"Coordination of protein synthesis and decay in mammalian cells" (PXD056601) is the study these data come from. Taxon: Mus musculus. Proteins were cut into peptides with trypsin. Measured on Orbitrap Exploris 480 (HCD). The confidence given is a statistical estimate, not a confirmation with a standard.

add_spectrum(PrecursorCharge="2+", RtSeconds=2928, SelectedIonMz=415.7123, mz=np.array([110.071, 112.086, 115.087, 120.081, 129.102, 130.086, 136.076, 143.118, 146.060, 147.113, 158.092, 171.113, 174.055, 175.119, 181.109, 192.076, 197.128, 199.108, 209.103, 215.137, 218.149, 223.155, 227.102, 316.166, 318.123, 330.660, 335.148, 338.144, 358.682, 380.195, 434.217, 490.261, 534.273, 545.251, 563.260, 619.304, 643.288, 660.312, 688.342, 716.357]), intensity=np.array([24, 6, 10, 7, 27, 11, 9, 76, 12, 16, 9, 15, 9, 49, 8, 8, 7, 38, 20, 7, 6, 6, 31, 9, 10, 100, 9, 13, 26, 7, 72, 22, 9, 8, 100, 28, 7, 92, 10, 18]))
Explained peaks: 175.119 [y1]; 335.148 [y2]; 434.217 [y3]; 563.260 [y4]; 660.312 [y5]; 330.660 [y5 2+]; 380.195 [y6 2+]; 171.113 [b2]; 158.092 [y1-NH3]; 318.123 [y2-NH3]; 545.251 [y4-H2O]; 643.288 [y5-NH3]; 143.118 [a2]; 197.128 [int VP]; 199.108 [int PE-CO]; 227.102 [int PE]; 112.086 [immonium R-NH3]
Best candidate: AVPEVC[Carbamidomethyl]R
Conf.: 99%
Theoretical neutral mass: 829.4116 Da
Error: -1.9 ppm
Intensity explained: 67%
Cleavages seen: 6 of 6
From protein: RNA-binding protein Ro60 (RO60, O08848)
Residues the ladder does not order: none